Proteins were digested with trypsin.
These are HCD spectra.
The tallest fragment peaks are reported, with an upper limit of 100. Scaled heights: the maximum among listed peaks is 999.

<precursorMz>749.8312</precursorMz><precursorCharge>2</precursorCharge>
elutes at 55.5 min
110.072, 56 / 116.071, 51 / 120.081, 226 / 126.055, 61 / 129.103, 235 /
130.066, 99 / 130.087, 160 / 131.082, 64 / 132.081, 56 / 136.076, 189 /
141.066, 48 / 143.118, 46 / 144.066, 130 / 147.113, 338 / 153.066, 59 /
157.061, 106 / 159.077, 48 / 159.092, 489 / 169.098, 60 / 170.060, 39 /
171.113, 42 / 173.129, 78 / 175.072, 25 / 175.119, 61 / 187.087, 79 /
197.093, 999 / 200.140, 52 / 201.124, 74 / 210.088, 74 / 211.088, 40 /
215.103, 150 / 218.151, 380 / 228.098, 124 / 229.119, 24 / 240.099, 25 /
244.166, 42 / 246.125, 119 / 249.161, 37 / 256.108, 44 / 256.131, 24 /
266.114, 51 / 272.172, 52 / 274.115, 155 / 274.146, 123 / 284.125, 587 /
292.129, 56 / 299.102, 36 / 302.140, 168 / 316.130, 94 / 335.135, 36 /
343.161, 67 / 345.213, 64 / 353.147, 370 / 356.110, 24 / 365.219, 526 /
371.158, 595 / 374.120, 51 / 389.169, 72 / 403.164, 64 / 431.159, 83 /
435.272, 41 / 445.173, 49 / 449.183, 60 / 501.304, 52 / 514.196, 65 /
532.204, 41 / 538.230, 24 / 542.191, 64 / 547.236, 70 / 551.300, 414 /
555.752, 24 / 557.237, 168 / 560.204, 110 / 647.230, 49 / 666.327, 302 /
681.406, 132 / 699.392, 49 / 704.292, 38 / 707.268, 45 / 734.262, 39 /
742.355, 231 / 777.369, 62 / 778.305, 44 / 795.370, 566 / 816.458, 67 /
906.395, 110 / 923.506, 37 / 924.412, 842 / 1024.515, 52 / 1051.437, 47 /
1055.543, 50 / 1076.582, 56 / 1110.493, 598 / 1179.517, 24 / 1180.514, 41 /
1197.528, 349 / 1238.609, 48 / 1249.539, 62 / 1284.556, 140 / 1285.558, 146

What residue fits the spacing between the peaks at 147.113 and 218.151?
The separation is 71.038, consistent with alanine (A) at residue mass 71.037.

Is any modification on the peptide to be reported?
Yes, the peptide carries acetylation on the N-terminus.

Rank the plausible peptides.
* (ac)-TASSWEEDWFAK (very strong, 99%)

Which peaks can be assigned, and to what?
116.071 a1+
120.081 imm(F)
129.103 y1-H2O+
130.087 y1-NH3+
131.082 int(AS-CO)
141.066 int(AS-H2O)
144.066 b1+
147.113 y1+
157.061 int(SS-H2O)
159.077 int(AS)
159.092 imm(W)
175.072 int(SS)
197.093 b2-H2O+
200.140 y2-H2O+
201.124 y2-NH3+
215.103 b2+
218.151 y2+
284.125 b3-H2O+
302.140 b3+
316.130 int(WE)
356.110 int(EED-H2O)
365.219 y3+
371.158 b4-H2O+
374.120 int(EED)
389.169 b4+
403.164 int(SWE)
431.159 int(EDW)
445.173 int(WEE)
449.183 int(DWF)
532.204 int(SWEE)
547.236 y8-NH3++
551.300 y4+
555.752 y8++
557.237 b5-H2O+
560.204 int(WEED)
666.327 y5+
704.292 b6+
795.370 y6+
906.395 y7-H2O+
924.412 y7+
1110.493 y8+
1179.517 y9-H2O+
1197.528 y9+
1284.556 y10+
1285.558 y10+ M+1

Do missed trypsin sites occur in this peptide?
Zero missed sites.

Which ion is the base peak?
m/z 197.093 is assigned as b2-H2O+, that is, the first 2 residues (TA), charge 1+ after loss of water.

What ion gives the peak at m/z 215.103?
At m/z 215.103: b2+, corresponding to the first 2 residues (TA), charge 1+.

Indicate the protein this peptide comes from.
Carbohydrate sulfotransferase 12 (CHST12, Q9NRB3), residues 372 to 383.